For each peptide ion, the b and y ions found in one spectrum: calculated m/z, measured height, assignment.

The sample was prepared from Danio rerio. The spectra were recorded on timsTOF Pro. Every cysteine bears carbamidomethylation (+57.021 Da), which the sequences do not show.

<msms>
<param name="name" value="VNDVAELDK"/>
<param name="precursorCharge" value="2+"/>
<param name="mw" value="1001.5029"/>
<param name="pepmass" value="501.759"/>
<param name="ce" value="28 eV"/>
<mzs>262.140 329.146 375.224 499.251 504.266 575.304 674.372 789.399 903.442</mzs>
<intensities>27 95 87 8 52 85 100 71 52</intensities>
<ann>"y2" "b3" "y3" "b5" "y4" "y5" "y6" "y7" "y8"</ann>
</msms>

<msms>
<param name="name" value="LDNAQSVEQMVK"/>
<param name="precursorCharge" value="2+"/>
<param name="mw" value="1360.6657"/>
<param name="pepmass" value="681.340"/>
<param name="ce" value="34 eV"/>
<mzs>229.118 343.161 377.222 414.198 505.280 542.257 634.323 820.423 948.482 1133.562</mzs>
<intensities>57 40 25 100 64 24 22 36 55 24</intensities>
<ann>"b2" "b3" "y3" "b4" "y4" "b5" "y5" "y7" "y8" "y10"</ann>
</msms>

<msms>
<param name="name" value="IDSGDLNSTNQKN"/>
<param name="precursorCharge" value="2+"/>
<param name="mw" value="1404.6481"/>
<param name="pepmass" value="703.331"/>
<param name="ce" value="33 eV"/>
<mzs>373.172 389.214 488.199 503.257 604.305 691.337 805.380</mzs>
<intensities>39 46 100 57 31 18 67</intensities>
<ann>"b4" "y3" "b5" "y4" "y5" "y6" "y7"</ann>
</msms>

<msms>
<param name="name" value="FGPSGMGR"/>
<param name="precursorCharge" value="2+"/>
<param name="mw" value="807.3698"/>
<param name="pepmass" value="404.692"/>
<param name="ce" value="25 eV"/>
<mzs>363.181 420.202 507.234 577.244 604.287 661.309</mzs>
<intensities>42 44 100 5 22 40</intensities>
<ann>"y3" "y4" "y5" "b6" "y6" "y7"</ann>
</msms>

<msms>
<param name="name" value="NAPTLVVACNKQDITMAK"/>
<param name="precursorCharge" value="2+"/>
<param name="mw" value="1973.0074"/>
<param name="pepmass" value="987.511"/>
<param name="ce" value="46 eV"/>
<mzs>218.150 283.140 349.190 384.188 450.238 497.272 563.322 596.340 678.349 695.409 766.446 806.408 934.503 1048.546 1208.576 1279.613 1378.682 1477.750</mzs>
<intensities>79 36 40 36 35 55 77 51 53 100 87 51 61 12 29 12 13 40</intensities>
<ann>"y2" "b3" "y3" "b4" "y4" "b5" "y5" "b6" "y6" "b7" "b8" "y7" "y8" "y9" "y10" "y11" "y12" "y13"</ann>
</msms>

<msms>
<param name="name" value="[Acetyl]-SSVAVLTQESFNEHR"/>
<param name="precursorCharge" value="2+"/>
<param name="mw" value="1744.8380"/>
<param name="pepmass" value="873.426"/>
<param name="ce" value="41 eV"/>
<mzs>217.082 312.178 316.150 387.187 441.220 486.256 555.263 599.340 700.388 702.332 789.364 828.446 918.406 957.489 1046.465 1147.513 1260.597 1359.665 1430.702</mzs>
<intensities>2 15 50 100 2 7 6 9 3 3 2 1 9 1 1 1 4 4 1</intensities>
<ann>"b2" "y2" "b3" "b4" "y3" "b5" "y4" "b6" "b7" "y5" "y6" "b8" "y7" "b9" "y8" "y9" "y10" "y11" "y12"</ann>
</msms>